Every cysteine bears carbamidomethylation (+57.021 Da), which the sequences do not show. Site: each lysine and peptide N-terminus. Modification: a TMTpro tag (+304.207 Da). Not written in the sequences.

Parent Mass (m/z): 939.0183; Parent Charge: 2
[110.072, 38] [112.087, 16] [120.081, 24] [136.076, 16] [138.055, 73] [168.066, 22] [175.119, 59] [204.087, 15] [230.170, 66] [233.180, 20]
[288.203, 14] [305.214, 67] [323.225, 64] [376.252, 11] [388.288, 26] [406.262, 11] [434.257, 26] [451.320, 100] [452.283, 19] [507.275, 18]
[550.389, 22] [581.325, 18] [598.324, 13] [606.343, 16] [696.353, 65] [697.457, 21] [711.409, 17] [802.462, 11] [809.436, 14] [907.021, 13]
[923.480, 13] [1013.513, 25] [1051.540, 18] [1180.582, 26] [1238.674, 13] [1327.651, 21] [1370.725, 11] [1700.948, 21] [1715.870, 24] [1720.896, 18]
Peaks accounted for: 120.081 (immonium F); 305.214 (cleaved tag); 451.320 (y1); 452.283 (b1); 550.389 (y2); 581.325 (b2); 696.353 (b3); 697.457 (y3); 809.436 (b4); 923.480 (b5); 1051.540 (b6); 1180.582 (b7); 1327.651 (b8)
Candidate: FEDINQEFVK (0.99)
Chemical formula: C74[13C]14H135N15[15N]4O25
Error: -0.4 ppm
Matched intensity: 39%
Cleavages seen: 9 of 9
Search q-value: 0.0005
Source protein: Uveal autoantigen with coiled-coil domains and ankyrin repeats (UACA, Q9BZF9)
Protein positions: 890-899
Taxon: Homo sapiens
Order not shown by the fragments: none

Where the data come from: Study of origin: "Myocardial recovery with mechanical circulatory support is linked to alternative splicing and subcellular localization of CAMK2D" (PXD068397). The sample is from Homo sapiens. Digestion enzyme: trypsin. Acquisition instrument: Q Exactive HF-X. The peak lists were processed by MaxQuant, which moves fragments of known charge to their 1+ m/z.